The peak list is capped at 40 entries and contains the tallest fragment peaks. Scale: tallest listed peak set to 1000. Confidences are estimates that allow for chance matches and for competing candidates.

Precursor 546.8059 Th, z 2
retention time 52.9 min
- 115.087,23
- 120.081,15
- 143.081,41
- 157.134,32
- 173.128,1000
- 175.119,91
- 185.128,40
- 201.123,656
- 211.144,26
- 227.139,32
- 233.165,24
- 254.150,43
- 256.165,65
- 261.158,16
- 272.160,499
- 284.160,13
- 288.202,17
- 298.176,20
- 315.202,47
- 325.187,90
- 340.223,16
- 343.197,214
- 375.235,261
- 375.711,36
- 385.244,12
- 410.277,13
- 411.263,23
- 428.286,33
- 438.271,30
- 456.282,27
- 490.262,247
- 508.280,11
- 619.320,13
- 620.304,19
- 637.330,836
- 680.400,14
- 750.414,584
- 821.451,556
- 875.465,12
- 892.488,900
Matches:
* SLAALFDSLR 99%
PTMs: none | Mass error: -0.2 ppm | Cleavages seen: 8 of 9
Peak annotations: y1 at 175.119, y2 at 288.202, y3 at 375.235, y4 at 490.262, y5 at 637.330, y6 at 750.414, y6 2+ at 375.711, y7 at 821.451, y8 at 892.488, b2 at 201.123, b3 at 272.160, b4 at 343.197, b5 at 456.282, y5-H2O at 619.320, y5-NH3 at 620.304, y8-NH3 at 875.465, b3-H2O at 254.150, b4-H2O at 325.187, b5-H2O at 438.271, a2 at 173.128, a4 at 315.202, a5 at 428.286, internal AA-CO at 115.087, internal AA at 143.081, internal LA-CO at 157.134, internal LA at 185.128, internal LF-CO at 233.165, internal LAA at 256.165, internal LF at 261.158, imm. F at 120.081

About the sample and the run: Sample conditions: run type: standard. The data were collected using HCD fragmentation. The sample consists of synthetic peptides.